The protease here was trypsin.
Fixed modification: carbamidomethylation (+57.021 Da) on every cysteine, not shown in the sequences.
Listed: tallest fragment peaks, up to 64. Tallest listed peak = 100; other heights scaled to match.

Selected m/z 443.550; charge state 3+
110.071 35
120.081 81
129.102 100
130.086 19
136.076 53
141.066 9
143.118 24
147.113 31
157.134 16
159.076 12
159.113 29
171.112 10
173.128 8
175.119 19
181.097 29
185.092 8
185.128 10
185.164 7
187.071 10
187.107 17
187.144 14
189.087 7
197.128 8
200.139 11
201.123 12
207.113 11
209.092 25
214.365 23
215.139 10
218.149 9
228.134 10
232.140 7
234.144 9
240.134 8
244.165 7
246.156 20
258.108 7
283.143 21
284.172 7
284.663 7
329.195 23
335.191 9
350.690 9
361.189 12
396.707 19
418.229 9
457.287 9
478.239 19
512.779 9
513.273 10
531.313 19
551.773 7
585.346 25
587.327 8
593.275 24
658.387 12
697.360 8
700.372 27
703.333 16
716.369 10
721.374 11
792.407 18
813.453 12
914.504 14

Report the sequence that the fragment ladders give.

From precursor m/z 443.550 and charge 3+, the neutral mass comes to 1327.628 Da.

y series from the C-terminal end, starting value H2O + H+ (19.018):
y1 147.113: +128.095 = K
y2 234.144: +87.031 = S
y3 335.191: +101.047 = T
y5 593.275: +258.084 = a gap consistent with E + E
y6 721.374: +128.099 = K
y7 792.407: +71.033 = A
Gap between the last y ion and the whole peptide (MH+): 536.23 = an open gap

Together the steps give (536.23 Da)AK(258.084 Da)TSK, with each open stretch written as its mass.

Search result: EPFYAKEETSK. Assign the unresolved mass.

Gap 536.23 -> EPFY (536.227)
Gap 258.084 -> EE (258.085)
Calculated mass 1327.630 Da; observed 1327.628 Da.

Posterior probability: 99%
What each peak is: imm. F = 120.081; y1-H2O = 129.102; y1-NH3 = 130.086; imm. Y = 136.076; y1 = 147.113; b2-H2O = 209.092; y2 = 234.144; y3 = 335.191; y6 2+ = 361.189; y7 2+ = 396.707; y8 2+ = 478.239; y9 2+ = 551.773; y5 = 593.275; y6 = 721.374; y7 = 792.407